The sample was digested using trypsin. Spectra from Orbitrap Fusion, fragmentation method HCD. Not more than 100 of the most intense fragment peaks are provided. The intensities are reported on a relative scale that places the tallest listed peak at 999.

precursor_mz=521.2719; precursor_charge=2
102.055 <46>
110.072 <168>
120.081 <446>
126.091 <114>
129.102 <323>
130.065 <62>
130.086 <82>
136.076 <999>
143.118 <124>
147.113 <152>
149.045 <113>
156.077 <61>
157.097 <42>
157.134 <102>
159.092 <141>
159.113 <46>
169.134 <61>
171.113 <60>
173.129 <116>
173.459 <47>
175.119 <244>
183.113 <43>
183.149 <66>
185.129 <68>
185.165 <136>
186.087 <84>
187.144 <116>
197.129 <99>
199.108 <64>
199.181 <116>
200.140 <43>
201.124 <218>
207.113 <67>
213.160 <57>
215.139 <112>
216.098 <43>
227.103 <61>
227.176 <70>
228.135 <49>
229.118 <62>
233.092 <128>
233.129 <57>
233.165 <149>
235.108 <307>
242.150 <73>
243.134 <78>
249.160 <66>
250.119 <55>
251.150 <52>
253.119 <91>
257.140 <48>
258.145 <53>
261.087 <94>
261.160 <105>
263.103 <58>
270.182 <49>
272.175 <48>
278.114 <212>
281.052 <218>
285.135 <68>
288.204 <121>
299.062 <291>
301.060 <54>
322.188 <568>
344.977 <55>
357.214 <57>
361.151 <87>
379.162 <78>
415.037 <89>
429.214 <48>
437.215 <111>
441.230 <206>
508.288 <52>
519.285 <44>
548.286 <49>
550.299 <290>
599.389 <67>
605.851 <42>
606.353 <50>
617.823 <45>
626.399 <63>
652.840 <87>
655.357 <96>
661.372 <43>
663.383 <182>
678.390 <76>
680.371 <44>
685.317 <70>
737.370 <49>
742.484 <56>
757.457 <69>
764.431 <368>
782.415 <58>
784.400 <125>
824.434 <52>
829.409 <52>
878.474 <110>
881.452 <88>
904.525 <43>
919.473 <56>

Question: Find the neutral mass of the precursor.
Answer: It is 1040.529 Da, since (m/z − 1.00728) × 2 gives that value.

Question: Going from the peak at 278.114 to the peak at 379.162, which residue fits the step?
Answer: gap=101.048; residue=threonine (T); residue mass=101.048

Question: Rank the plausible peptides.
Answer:
#1 YNTIIDFR [99%]

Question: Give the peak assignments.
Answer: immonium F at 120.08, immonium Y at 136.08, y1 at 175.12, a2 at 250.12, b2-NH3 at 261.09, b2 at 278.11, y2 at 322.19, b3-H2O at 361.15, b3 at 379.16, y3 at 437.22, y4 at 550.30, y5 at 663.38, y6 at 764.43, y7 at 878.47

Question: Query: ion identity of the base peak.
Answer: The ion immonium Y gives the peak at m/z 136.076; it corresponds to the immonium ion of tyrosine.

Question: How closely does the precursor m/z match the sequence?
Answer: The calculated m/z comes out at 521.2718, for an error of +0.1 ppm.